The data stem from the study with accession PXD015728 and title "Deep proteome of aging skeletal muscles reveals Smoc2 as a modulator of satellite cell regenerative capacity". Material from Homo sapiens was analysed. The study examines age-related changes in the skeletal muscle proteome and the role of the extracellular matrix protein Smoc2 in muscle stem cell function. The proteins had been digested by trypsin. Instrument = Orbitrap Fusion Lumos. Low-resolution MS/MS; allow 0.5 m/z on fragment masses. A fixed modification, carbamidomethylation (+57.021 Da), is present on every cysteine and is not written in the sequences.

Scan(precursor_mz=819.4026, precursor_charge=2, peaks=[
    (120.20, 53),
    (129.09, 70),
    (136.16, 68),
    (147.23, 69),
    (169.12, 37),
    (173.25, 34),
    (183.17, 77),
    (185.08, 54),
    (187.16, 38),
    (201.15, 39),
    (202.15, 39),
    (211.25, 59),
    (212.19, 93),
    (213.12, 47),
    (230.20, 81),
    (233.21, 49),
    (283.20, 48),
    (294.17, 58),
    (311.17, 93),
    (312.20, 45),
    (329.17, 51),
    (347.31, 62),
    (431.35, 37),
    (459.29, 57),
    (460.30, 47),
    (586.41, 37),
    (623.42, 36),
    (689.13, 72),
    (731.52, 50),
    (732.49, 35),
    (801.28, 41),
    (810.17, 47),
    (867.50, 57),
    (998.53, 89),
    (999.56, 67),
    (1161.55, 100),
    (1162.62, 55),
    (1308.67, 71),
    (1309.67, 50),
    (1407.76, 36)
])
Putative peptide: QTVFYMEDYLTVK selected as M+1
P(correct): 0.90
Also possible: none
Calculated mass: 1635.7854 Da
Intensity explained: 60%
Interpreted peaks:
m/z 120.20: F immonium
m/z 129.09: y1-H2O
m/z 136.16: Y immonium
m/z 147.23: y1
m/z 202.15: a2
m/z 212.19: b2-H2O
m/z 230.20: b2
m/z 311.17: b3-H2O
m/z 329.17: b3
m/z 347.31: y3
m/z 459.29: b4-NH3
m/z 623.42: y5
m/z 810.17: precursor-H2O^2
m/z 867.50: y7
m/z 998.53: y8
m/z 999.56: y8+i
m/z 1161.55: y9
m/z 1162.62: y9+i
m/z 1308.67: y10
m/z 1309.67: y10+i
m/z 1407.76: y11